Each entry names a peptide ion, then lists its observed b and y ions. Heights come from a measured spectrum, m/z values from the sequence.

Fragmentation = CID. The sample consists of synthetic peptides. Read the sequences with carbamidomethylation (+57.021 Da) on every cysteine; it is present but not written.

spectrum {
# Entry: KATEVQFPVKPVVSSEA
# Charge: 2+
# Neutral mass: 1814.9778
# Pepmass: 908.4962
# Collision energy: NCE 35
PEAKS
[301.187 0.9] [b3+]
[306.130 1.9] [y3+]
[393.162 2.4] [y4+]
[430.230 3.9] [b4+]
[451.243 0.3] [b8++]
[458.261 5.1] [y9++]
[492.230 5.4] [y5+]
[529.298 13.2] [b5+]
[580.322 0.9] [y11++]
[591.298 0.6] [y6+]
[613.351 1.6] [b11++]
[644.351 0.9] [y12++]
[657.357 17.5] [b6+]
[662.885 3.3] [b12++]
[688.351 43.3] [y7+]
[712.419 9.0] [b13++]
[755.935 7.9] [b14++]
[758.406 3.9] [y14++]
[799.451 8.4] [b15++]
[804.425 100.0] [b7+]
[808.930 2.2] [y15++]
[816.446 27.0] [y8+]
[844.449 4.3] [y16++]
[863.972 59.6] [b16++]
[901.478 1.0] [b8+]
[915.515 1.1] [y9+]
[1000.546 44.4] [b9+]
[1012.567 95.3] [y10+]
[1128.641 51.4] [b10+]
[1159.636 37.8] [y11+]
[1225.694 1.6] [b11+]
[1287.694 11.4] [y12+]
[1324.762 18.3] [b12+]
[1386.763 12.3] [y13+]
[1423.831 13.0] [b13+]
[1510.863 2.2] [b14+]
[1515.805 3.0] [y14+]
[1597.895 0.9] [b15+]
[1616.853 4.3] [y15+]
[1687.890 3.3] [y16+]
}

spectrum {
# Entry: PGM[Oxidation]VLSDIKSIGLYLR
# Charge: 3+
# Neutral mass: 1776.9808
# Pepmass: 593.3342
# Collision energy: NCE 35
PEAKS
[175.119 1.6] [y1+]
[226.137 0.8] [y3++]
[288.203 3.2] [y2+]
[302.117 7.4] [b3+]
[311.190 1.5] [y5++]
[401.185 7.0] [b4+]
[411.248 1.6] [y7++]
[451.266 6.1] [y3+]
[475.295 12.6] [y8++]
[479.257 5.9] [b9++]
[514.269 20.8] [b5+]
[522.773 11.6] [b10++]
[531.837 100.0] [y9++]
[564.350 15.7] [y4+]
[579.315 10.3] [b11++]
[589.351 0.5] [y10++]
[601.301 4.8] [b6+]
[607.826 2.5] [b12++]
[621.372 31.5] [y5+]
[632.867 13.6] [y11++]
[664.368 1.4] [b13++]
[689.409 19.8] [y12++]
[716.328 44.7] [b7+]
[734.456 14.2] [y6+]
[738.943 25.7] [y13++]
[745.900 3.1] [b14++]
[802.442 2.5] [b15++]
[812.461 19.5] [y14++]
[821.488 42.7] [y7+]
[829.412 10.7] [b8+]
[840.971 25.0] [y15++]
[949.583 3.2] [y8+]
[957.507 5.3] [b9+]
[1044.539 0.6] [b10+]
[1062.667 0.9] [y9+]
[1157.623 0.3] [b11+]
[1177.694 0.1] [y10+]
[1264.726 1.1] [y11+]
[1377.810 0.1] [y12+]
[1490.792 0.1] [b14+]
}

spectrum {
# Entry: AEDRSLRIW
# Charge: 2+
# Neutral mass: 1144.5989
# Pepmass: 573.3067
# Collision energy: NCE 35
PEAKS
[201.087 1.4] [b2+]
[205.097 3.8] [y1+]
[280.127 0.1] [b5++]
[294.187 0.1] [y4++]
[316.114 0.9] [b3+]
[318.181 3.0] [y2+]
[336.669 0.1] [b6++]
[414.720 25.5] [b7++]
[415.753 62.4] [y6++]
[471.262 7.3] [b8++]
[472.215 4.7] [b4+]
[473.267 100.0] [y7++]
[474.282 29.2] [y3+]
[537.788 2.5] [y8++]
[559.247 2.8] [b5+]
[587.366 3.2] [y4+]
[672.331 2.8] [b6+]
[674.398 9.3] [y5+]
[828.432 0.5] [b7+]
[830.500 0.3] [y6+]
[941.516 1.0] [b8+]
[945.526 0.1] [y7+]
}

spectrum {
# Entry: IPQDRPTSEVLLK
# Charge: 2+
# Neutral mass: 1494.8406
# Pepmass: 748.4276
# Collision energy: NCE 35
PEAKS
[211.144 0.1] [b2+]
[260.197 10.2] [y2+]
[339.203 0.4] [b3+]
[354.195 1.2] [b6++]
[373.281 7.2] [y3+]
[395.239 0.4] [y7++]
[443.766 1.4] [y8++]
[454.230 8.6] [b4+]
[472.349 14.9] [y4+]
[512.757 8.7] [b9++]
[521.816 25.5] [y9++]
[562.291 100.0] [b10++]
[579.330 2.7] [y10++]
[601.392 4.5] [y5+]
[610.331 14.9] [b5+]
[618.833 42.1] [b11++]
[643.359 9.2] [y11++]
[675.375 10.7] [b12++]
[688.424 2.9] [y6+]
[691.886 45.9] [y12++]
[707.383 14.1] [b6+]
[789.472 1.2] [y7+]
[808.431 1.9] [b7+]
[886.524 10.3] [y8+]
[895.463 3.2] [b8+]
[1024.506 29.0] [b9+]
[1042.625 26.5] [y9+]
[1123.574 38.2] [b10+]
[1157.652 3.3] [y10+]
[1236.658 54.9] [b11+]
[1285.711 3.3] [y11+]
[1349.742 37.0] [b12+]
[1382.764 0.3] [y12+]
}

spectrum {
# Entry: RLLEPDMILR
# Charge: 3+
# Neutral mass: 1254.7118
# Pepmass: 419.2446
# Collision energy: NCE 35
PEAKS
[175.119 4.7] [y1+]
[192.142 0.4] [b3++]
[201.147 4.8] [y3++]
[256.663 8.7] [b4++]
[266.667 19.3] [y4++]
[270.192 3.0] [b2+]
[288.203 57.8] [y2+]
[305.190 2.3] [b5++]
[324.181 0.8] [y5++]
[362.703 16.8] [b6++]
[372.707 100.0] [y6++]
[383.277 11.6] [b3+]
[401.287 51.8] [y3+]
[428.223 15.5] [b7++]
[437.229 1.4] [y7++]
[484.765 15.3] [b8++]
[512.319 73.4] [b4+]
[532.328 27.5] [y4+]
[541.307 5.9] [b9++]
[550.313 2.1] [y9++]
[609.372 0.2] [b5+]
[647.354 4.7] [y5+]
[724.399 22.5] [b6+]
[744.407 7.4] [y6+]
[855.439 5.7] [b7+]
[968.523 0.3] [b8+]
}

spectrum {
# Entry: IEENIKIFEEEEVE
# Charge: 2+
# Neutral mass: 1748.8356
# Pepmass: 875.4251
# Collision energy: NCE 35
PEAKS
[247.129 1.6] [y2+]
[372.177 2.8] [b3+]
[376.171 1.7] [y3+]
[486.219 6.9] [b4+]
[494.279 0.3] [b8++]
[505.214 4.5] [y4+]
[576.277 0.5] [y9++]
[599.304 22.1] [b5+]
[623.322 2.6] [b10++]
[634.257 5.7] [y5+]
[687.843 14.9] [b11++]
[727.398 12.8] [b6+]
[752.364 100.0] [b12++]
[754.362 4.4] [y12++]
[763.299 19.2] [y6+]
[801.898 82.5] [b13++]
[818.883 3.3] [y13++]
[840.483 27.3] [b7+]
[910.368 11.6] [y7+]
[987.551 31.0] [b8+]
[1023.452 8.1] [y8+]
[1116.594 26.6] [b9+]
[1151.547 19.3] [y9+]
[1245.636 22.3] [b10+]
[1264.631 3.2] [y10+]
[1374.679 14.5] [b11+]
[1378.674 2.9] [y11+]
[1503.721 30.5] [b12+]
[1507.716 3.6] [y12+]
[1602.790 1.7] [b13+]
[1636.759 0.1] [y13+]
}

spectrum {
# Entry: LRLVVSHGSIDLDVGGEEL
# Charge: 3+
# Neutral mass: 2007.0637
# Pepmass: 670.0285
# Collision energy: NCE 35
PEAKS
[261.145 5.1] [y2+]
[270.192 1.7] [b2+]
[291.210 0.1] [b5++]
[383.277 2.6] [b3+]
[390.187 1.4] [y3+]
[403.256 1.1] [b7++]
[447.209 3.0] [y4+]
[475.283 1.3] [b9++]
[482.345 7.2] [b4+]
[504.230 15.9] [y5+]
[531.825 6.9] [b10++]
[581.413 3.7] [b5+]
[589.338 8.1] [b11++]
[603.298 12.9] [y6+]
[645.880 15.7] [b12++]
[703.394 31.3] [b13++]
[714.336 1.2] [y14++]
[718.325 4.1] [y7+]
[752.928 93.5] [b14++]
[781.438 29.4] [b15++]
[805.504 1.3] [b7+]
[809.949 28.1] [b16++]
[813.404 1.0] [y16++]
[831.409 2.7] [y8+]
[862.526 1.3] [b8+]
[869.947 1.2] [y17++]
[874.471 100.0] [b17++]
[946.436 2.1] [y9+]
[947.997 3.4] [y18++]
[949.558 1.4] [b9+]
[1059.520 1.3] [y10+]
[1062.642 1.1] [b10+]
[1146.552 0.3] [y11+]
[1177.669 0.7] [b11+]
[1290.753 0.1] [b12+]
[1405.780 0.1] [b13+]
}

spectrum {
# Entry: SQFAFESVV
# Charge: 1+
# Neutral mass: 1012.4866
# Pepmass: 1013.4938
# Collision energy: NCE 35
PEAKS
[304.187 0.1] [y3+]
[363.166 0.5] [b3+]
[433.229 0.2] [y4+]
[434.203 0.8] [b4+]
[580.298 1.4] [y5+]
[581.272 3.6] [b5+]
[651.335 1.2] [y6+]
[710.314 13.4] [b6+]
[797.346 11.6] [b7+]
[798.403 3.0] [y7+]
[896.415 100.0] [b8+]
[926.462 0.1] [y8+]
}

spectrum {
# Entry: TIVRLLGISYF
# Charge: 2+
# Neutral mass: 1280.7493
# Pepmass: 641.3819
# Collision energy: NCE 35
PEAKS
[215.139 0.7] [b2+]
[292.200 0.1] [b5++]
[314.207 0.2] [b3+]
[329.150 6.1] [y2+]
[377.253 0.1] [b7++]
[416.182 29.8] [y3+]
[433.795 0.9] [b8++]
[470.309 1.5] [b4+]
[477.311 0.8] [b9++]
[484.782 0.4] [y8++]
[529.266 3.2] [y4+]
[534.316 1.8] [y9++]
[558.842 10.1] [b10++]
[583.393 2.3] [b5+]
[586.287 14.0] [y5+]
[590.858 0.1] [y10++]
[696.477 28.3] [b6+]
[699.371 2.4] [y6+]
[753.498 5.3] [b7+]
[812.455 1.4] [y7+]
[866.582 100.0] [b8+]
[953.614 9.9] [b9+]
[968.556 1.9] [y8+]
[1067.625 4.7] [y9+]
[1116.678 4.3] [b10+]
}

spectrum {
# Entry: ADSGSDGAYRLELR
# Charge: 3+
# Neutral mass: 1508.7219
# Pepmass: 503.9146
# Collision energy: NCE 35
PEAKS
[175.119 1.3] [y1+]
[187.071 13.4] [b2+]
[274.103 3.9] [b3+]
[288.203 5.1] [y2+]
[331.125 2.2] [b4+]
[343.719 3.6] [y5++]
[417.246 1.3] [y3+]
[418.157 5.6] [b5+]
[425.251 4.8] [y6++]
[460.769 3.6] [y7++]
[489.280 18.6] [y8++]
[490.707 3.6] [b10++]
[530.330 2.8] [y4+]
[533.184 2.4] [b6+]
[546.793 35.3] [y9++]
[547.249 35.3] [b11++]
[590.205 50.3] [b7+]
[590.309 50.3] [y10++]
[611.770 3.6] [b12++]
[618.820 30.5] [y11++]
[661.242 0.6] [b8+]
[662.336 100.0] [y12++]
[668.312 2.8] [b13++]
[686.431 0.3] [y5+]
[719.850 8.8] [y13++]
[824.306 0.3] [b9+]
[1323.665 0.1] [y12+]
}

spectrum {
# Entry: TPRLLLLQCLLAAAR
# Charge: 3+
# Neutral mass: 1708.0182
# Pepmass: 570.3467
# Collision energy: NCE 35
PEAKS
[175.119 5.6] [y1+]
[178.108 0.2] [b3++]
[199.108 3.5] [b2+]
[246.156 13.1] [y2+]
[251.161 1.7] [y5++]
[291.192 0.5] [b5++]
[307.703 2.6] [y6++]
[317.193 30.8] [y3+]
[347.734 2.4] [b6++]
[355.209 4.5] [b3+]
[387.718 10.3] [y7++]
[388.230 75.8] [y4+]
[404.276 16.3] [b7++]
[451.747 27.6] [y8++]
[468.293 39.1] [b4+]
[468.305 39.1] [b8++]
[501.314 74.2] [y5+]
[508.289 12.9] [y9++]
[548.321 76.9] [b9++]
[581.377 8.3] [b5+]
[604.863 48.1] [b10++]
[614.398 29.7] [y6+]
[621.374 0.8] [y11++]
[661.405 100.0] [b11++]
[694.461 17.3] [b6+]
[696.923 55.2] [b12++]
[732.442 37.7] [b13++]
[755.966 2.5] [y13++]
[767.961 9.7] [b14++]
[774.429 43.8] [y7+]
[804.493 0.7] [y14++]
[807.545 18.6] [b7+]
[902.488 12.6] [y8+]
[935.604 11.3] [b8+]
[1015.572 0.8] [y9+]
[1095.634 3.0] [b9+]
[1128.656 0.1] [y10+]
[1208.718 1.0] [b10+]
}

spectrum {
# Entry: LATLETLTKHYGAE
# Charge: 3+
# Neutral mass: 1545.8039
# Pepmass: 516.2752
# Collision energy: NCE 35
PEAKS
[148.060 0.9] [y1+]
[185.128 8.3] [b2+]
[219.098 0.6] [y2+]
[276.119 0.3] [y3+]
[286.176 1.7] [b3+]
[288.624 0.1] [y5++]
[352.672 0.4] [y6++]
[399.260 0.6] [b4+]
[403.196 1.8] [y7++]
[439.182 2.3] [y4+]
[459.738 0.8] [y8++]
[486.292 0.2] [b9++]
[510.261 21.9] [y9++]
[528.303 0.4] [b5+]
[554.822 0.3] [b10++]
[574.783 18.2] [y10++]
[576.241 1.3] [y5+]
[629.350 0.2] [b6+]
[631.325 15.5] [y11++]
[636.353 0.6] [b11++]
[664.864 0.4] [b12++]
[681.849 100.0] [y12++]
[700.383 5.9] [b13++]
[704.336 0.8] [y6+]
[717.367 29.4] [y13++]
[742.435 0.1] [b7+]
[805.384 1.8] [y7+]
[843.482 0.1] [b8+]
[918.468 0.2] [y8+]
[971.577 0.1] [b9+]
[1019.516 0.2] [y9+]
[1148.558 0.1] [y10+]
}

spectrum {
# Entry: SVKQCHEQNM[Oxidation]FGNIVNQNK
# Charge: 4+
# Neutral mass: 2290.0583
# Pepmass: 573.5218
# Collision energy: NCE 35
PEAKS
[187.108 1.9] [b2+]
[195.111 1.1] [y3++]
[222.134 0.5] [b4++]
[247.455 0.3] [b6+++]
[252.132 3.5] [y4++]
[261.156 3.7] [y2+]
[290.469 3.1] [b7+++]
[301.666 12.1] [y5++]
[302.150 12.1] [b5++]
[315.203 6.1] [b3+]
[333.156 2.7] [b8+++]
[358.208 6.9] [y6++]
[370.679 2.7] [b6++]
[371.170 3.6] [b9+++]
[389.214 5.7] [y3+]
[415.230 7.0] [y7++]
[420.182 9.2] [b10+++]
[435.200 5.4] [b7++]
[443.261 6.0] [b4+]
[469.204 9.3] [b11+++]
[488.212 29.7] [b12+++]
[499.230 6.3] [b8++]
[503.257 67.7] [y4+]
[517.275 14.9] [y9++]
[526.226 18.2] [b13+++]
[556.251 57.9] [b9++]
[563.599 5.0] [y14+++]
[590.793 2.8] [y10++]
[596.943 26.6] [b15+++]
[602.326 100.0] [y5+]
[603.292 30.0] [b5+]
[629.769 28.1] [b10++]
[647.814 20.9] [y11++]
[659.628 8.6] [y16+++]
[677.644 8.1] [b17+++]
[702.327 7.5] [y17+++]
[703.303 19.3] [b11++]
[711.843 3.2] [y12++]
[715.410 22.7] [y6+]
[715.658 22.7] [b18+++]
[731.814 13.2] [b12++]
[735.349 9.8] [y18+++]
[740.351 3.5] [b6+]
[776.365 5.2] [y13++]
[788.835 86.8] [b13++]
[829.453 10.7] [y7+]
[844.894 2.2] [y14++]
[869.393 3.0] [b7+]
[886.474 6.5] [y8+]
[894.911 2.3] [b15++]
[988.939 0.4] [y16++]
[997.452 0.4] [b8+]
[1033.542 0.3] [y9+]
[1072.984 0.5] [b18++]
}

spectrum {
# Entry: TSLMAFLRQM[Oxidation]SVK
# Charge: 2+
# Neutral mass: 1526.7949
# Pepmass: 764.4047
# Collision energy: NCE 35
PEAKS
[246.181 6.4] [y2+]
[302.171 6.6] [b3+]
[333.213 11.8] [y3+]
[433.212 7.8] [b4+]
[439.250 1.8] [y7++]
[480.249 10.5] [y4+]
[504.249 29.0] [b5+]
[524.784 10.5] [b9++]
[548.303 9.6] [y9++]
[598.302 18.1] [b10++]
[608.307 22.7] [y5+]
[651.317 20.2] [b6+]
[670.365 100.0] [y11++]
[691.352 20.0] [b12++]
[877.492 29.0] [y7+]
[920.502 28.2] [b8+]
[1024.561 37.3] [y8+]
[1048.561 18.4] [b9+]
[1095.598 32.1] [y9+]
[1195.596 16.0] [b10+]
[1226.638 12.2] [y10+]
[1282.628 14.1] [b11+]
[1339.723 5.9] [y11+]
[1381.697 66.7] [b12+]
}